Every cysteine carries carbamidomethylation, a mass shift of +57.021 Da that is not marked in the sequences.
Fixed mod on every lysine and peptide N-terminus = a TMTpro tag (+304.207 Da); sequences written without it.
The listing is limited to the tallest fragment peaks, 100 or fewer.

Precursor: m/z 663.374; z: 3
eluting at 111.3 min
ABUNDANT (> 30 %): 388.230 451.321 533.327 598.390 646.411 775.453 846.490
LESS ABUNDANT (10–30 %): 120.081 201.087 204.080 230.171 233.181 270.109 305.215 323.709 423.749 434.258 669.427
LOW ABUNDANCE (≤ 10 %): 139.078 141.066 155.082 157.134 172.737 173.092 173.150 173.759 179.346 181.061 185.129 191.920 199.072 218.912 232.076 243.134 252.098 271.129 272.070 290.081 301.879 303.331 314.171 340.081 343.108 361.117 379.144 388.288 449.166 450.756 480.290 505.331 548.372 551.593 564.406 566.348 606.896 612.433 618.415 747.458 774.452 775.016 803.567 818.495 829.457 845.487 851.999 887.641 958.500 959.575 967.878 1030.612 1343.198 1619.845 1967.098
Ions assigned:
451.321,y1 +K
598.390,y2 +F
669.427,y3 +A
829.457,y4 +C
958.500,y5 +E
434.258,b1 +E
533.327,b2 +V
646.411,b3 +I
775.453,b4 +E
846.490,b5 +A
959.575,b6 +I
1030.612,b7 +A
505.331,a2
618.415,a3
747.458,a4
818.495,a5
157.134,int(AI-CO)
173.092,int(EA-CO)
185.129,int(AI)
201.087,int(EA)
204.080,int(CA-CO)
232.076,int(CA)
243.134,int(IE)
272.070,int(EC-H2O)
290.081,int(EC)
314.171,int(IEA)
343.108,int(AEC-H2O)
361.117,int(AEC)
379.144,int(CAF)
120.081,Imm-F
305.215,cleaved tag
Top hit: EVIEAIAECAFK
ID confidence: near certain
Alternative assignments: none close
PTMs: only the fixed ones; Formula: C77[13C]14H148N16[15N]4O26S; Calculated mass: 1987.0945 Da; Bond coverage: 11 of 11

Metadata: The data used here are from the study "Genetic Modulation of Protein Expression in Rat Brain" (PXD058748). Derived from Rattus norvegicus. Enzyme used for proteolysis: trypsin. Instrument used: Orbitrap Fusion. Fragmentation used: HCD.